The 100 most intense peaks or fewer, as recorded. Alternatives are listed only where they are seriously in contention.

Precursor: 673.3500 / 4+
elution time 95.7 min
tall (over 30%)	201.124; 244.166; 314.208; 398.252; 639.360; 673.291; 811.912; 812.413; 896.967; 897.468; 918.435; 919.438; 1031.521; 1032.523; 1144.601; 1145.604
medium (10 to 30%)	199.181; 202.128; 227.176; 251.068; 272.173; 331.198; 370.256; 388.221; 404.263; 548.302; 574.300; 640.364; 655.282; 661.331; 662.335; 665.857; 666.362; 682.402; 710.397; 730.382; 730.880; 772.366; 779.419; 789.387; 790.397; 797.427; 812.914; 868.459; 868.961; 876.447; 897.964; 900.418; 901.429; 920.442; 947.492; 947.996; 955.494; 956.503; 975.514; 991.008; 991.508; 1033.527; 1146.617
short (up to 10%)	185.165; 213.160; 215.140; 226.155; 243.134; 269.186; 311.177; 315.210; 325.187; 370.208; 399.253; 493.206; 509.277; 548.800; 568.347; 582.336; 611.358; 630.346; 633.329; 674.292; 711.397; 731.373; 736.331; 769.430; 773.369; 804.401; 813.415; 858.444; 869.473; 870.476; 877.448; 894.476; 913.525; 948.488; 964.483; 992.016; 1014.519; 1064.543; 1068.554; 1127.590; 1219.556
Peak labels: 404.263 = y3, 633.329 = y5, 509.277 = y8 2+, 630.346 = y10 2+, 665.857 = y11 2+, 730.382 = y12 2+, 811.912 = y13 2+, 868.459 = y14 2+, 896.967 = y15 2+, 947.492 = y16 2+, 991.008 = y17 2+, 398.252 = b4, 582.336 = b6, 639.360 = b7, 710.397 = b8, 797.427 = b9, 955.494 = b11, 311.177 = b7-H2O 2+, 779.419 = b9-H2O, 370.256 = a4, 682.402 = a8, 769.430 = a9, 897.468 = precursor 3+, 399.253 = b4 M+1, 640.364 = b7 M+1, 666.362 = y11 2+ M+1, 711.397 = b8 M+1, 730.880 = y12 2+ M+1, 812.413 = y13 2+ M+1, 812.914 = y13 2+ M+2, 813.415 = y13 2+ M+3, 868.961 = y14 2+ M+1, 947.996 = y16 2+ M+1, 956.503 = b11 M+1, 991.508 = y17 2+ M+1, 992.016 = y17 2+ M+2
Match: RAAVPSGASTGIYEALELRDNDKTR - 99%
Molecular formula: C113H188N36O40 | Precursor mass error: -2.8 ppm | Matched intensity: 36% | Taxon: Homo sapiens | Precursor neutral mass: 2689.371 Da | Order not shown by the fragments: R1-V4, P5-S6, L16-E17, L18-D20, N21-D22, K23-R25

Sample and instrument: Biological source: Homo sapiens. Conditions of this sample: material: colon mucosa biopsy (sigmoid); clinical group: ulcerative colitis (non-inflamed tissue); method: nanoLC C18, Q Exactive Plus, positive DDA, label-free. The technique used to fragment the peptides was HCD.